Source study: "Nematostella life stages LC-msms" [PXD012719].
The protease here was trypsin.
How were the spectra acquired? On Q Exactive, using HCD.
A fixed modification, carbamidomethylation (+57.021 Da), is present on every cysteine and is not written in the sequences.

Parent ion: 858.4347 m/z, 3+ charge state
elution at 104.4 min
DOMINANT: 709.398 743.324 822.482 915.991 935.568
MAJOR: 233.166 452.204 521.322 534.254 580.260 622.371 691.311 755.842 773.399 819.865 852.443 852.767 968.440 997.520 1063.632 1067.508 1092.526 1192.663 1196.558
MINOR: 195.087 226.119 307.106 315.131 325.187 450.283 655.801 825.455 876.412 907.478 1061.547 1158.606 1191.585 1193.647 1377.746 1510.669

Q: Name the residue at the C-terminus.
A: Lysine, written K.

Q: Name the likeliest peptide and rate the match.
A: WAGHQYPQVENAEQLLSTAFRK (98%)

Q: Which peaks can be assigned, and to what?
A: int. GH (195.09); int. PQ (226.12); int. ENA (315.13); int. PQV (325.19); y3+ (450.28); b4+ (452.20); y4+ (521.32); b9++ (534.25); b5+ (580.26); y5+ (622.37); b11++ (655.80); b12++ (691.31); y6+ (709.40); b6+ (743.32); b13++ (755.84); b14++ (819.87); y7+ (822.48); p-H2O+++ (852.44); p-NH3+++ (852.77); b15++ (876.41); y16-NH3++ (907.48); y16++ (915.99); y8+ (935.57); b8+ (968.44); y17++ (997.52); y18++ (1061.55); y9+ (1063.63); b9+ (1067.51); y20++ (1158.61); y10+ (1192.66); b10+ (1196.56); y12+ (1377.75); b13+ (1510.67)

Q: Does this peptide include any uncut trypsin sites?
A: The enzyme failed to cut after R21, giving a count of 1.

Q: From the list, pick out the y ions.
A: y3, y4, y5, y6, y7, y8, y9, y10, y12, y16, y17, y18 and y20.

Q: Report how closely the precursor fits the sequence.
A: Theoretical m/z = 858.4347, thus error = 0.0 ppm.

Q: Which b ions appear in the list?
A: b4, b5, b6, b8, b9, b10, b11, b12, b13, b14 and b15.